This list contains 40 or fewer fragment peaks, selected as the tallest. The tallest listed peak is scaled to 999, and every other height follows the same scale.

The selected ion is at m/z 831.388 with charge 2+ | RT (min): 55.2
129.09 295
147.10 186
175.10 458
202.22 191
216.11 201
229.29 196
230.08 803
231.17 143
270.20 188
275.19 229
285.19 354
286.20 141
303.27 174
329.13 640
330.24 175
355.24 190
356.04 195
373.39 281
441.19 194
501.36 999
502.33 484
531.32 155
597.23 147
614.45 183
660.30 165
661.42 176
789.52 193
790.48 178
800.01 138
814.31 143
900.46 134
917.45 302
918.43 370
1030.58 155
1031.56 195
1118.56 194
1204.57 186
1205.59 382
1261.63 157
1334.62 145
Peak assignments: 175.10 -> y1 +R, 531.32 -> y4 +NLE, 660.30 -> y5 +E, 789.52 -> y6 +E, 917.45 -> y7 +Q, 1030.58 -> y8 +I, 1204.57 -> y10 +SS, 230.08 -> b2 +ND, 329.13 -> b3 +V, 900.46 -> y7-NH3, 441.19 -> b4-NH3, 202.22 -> a2
Match: NDVESSIQEENLER [0.99]
Modifications: none | Formula: C66H108N20O30 | Monoisotopic mass: 1660.7540 Da | Share of listed intensity explained: 34% | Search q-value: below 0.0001 | Residues the ladder does not order: N1-D2, N11-E13

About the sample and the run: Sample origin: Salmonella phage SPN3US. Cleavage enzyme: trypsin. Run on Orbitrap Fusion Lumos. Fragment masses are of low resolution, good to about 0.5 m/z.